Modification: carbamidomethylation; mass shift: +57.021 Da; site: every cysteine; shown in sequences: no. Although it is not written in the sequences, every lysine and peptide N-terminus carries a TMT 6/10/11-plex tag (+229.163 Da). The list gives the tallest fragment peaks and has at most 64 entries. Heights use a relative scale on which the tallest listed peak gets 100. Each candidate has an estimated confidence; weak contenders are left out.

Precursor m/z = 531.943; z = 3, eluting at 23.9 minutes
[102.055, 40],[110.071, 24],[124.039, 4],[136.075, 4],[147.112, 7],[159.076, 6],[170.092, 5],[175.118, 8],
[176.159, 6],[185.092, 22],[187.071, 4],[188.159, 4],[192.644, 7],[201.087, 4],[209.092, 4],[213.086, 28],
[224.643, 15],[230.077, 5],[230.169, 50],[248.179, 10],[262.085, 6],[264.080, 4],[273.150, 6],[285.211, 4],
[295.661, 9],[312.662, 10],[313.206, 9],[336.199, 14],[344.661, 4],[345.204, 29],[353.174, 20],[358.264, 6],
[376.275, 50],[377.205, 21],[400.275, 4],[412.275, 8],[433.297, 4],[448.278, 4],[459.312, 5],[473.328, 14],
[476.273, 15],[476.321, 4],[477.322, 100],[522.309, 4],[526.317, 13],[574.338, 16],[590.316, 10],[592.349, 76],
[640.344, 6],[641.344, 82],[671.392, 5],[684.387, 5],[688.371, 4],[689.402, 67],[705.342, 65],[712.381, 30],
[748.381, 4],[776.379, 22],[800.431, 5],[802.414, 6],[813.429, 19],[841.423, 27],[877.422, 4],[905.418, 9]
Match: M(ox)VNDAEPDTK
ID confidence: 0.99
PTMs: oxidation on M1
Molecular formula: C61[13C]8H114N14[15N]2O24S
Monoisotopic mass: 1592.8122 Da
Intensity explained: 78%
Bonds covered: 9 of 9
Taxon: Homo sapiens
Neutral mass: 1592.807 Da
Stretches of unproven order: none
What each peak is:
| m/z | ion |
|---|---|
| 477.322 | y(2) |
| 641.344 | b(4)-CH4SO |
| 592.349 | y(3) |
| 689.402 | y(4) |
| 705.342 | b(4) |
| 230.169 | whole tag |
| 376.275 | y(1) |
| 102.055 | imm E |
| 712.381 | b(5)-CH4SO |
| 345.204 | y(4)++ |
| 213.086 | int. PD |
| 841.423 | b(6)-CH4SO |
| 185.092 | int. PD-CO |
| 776.379 | b(5) |
| 377.205 | b(1) |
| 574.338 | y(3)-H2O |
| 476.273 | b(2) |
| 336.199 | y(4)-H2O++ |
| 526.317 | b(3)-CH4SO |
| 590.316 | b(3) |
| 905.418 | b(6) |
| 412.275 | b(2)-CH4SO |
| 358.264 | y(1)-H2O |
| 159.076 | int. DA-CO |
| 459.312 | y(2)-H2O |
| 671.392 | y(4)-H2O |
| 800.431 | y(5)-H2O |
| 230.077 | int. ND |
| 201.087 | int. AE |
| 448.278 | a(2) |
| 748.381 | a(5) |
| 877.422 | a(6) |
| 187.071 | int. DA |

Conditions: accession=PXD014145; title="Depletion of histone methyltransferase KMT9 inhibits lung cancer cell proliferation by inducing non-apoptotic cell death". The biological source of the sample is Homo sapiens. Sample details: strain: A549; material: cells; time: 3 days after transfection; medium: DMEM with 10% fetal calf serum; mixed conditions: siControl and siKMT9alpha knock-down, 4 replicates each. Protein digestion was performed with trypsin. Recorded with HCD fragmentation (instrument: Q Exactive).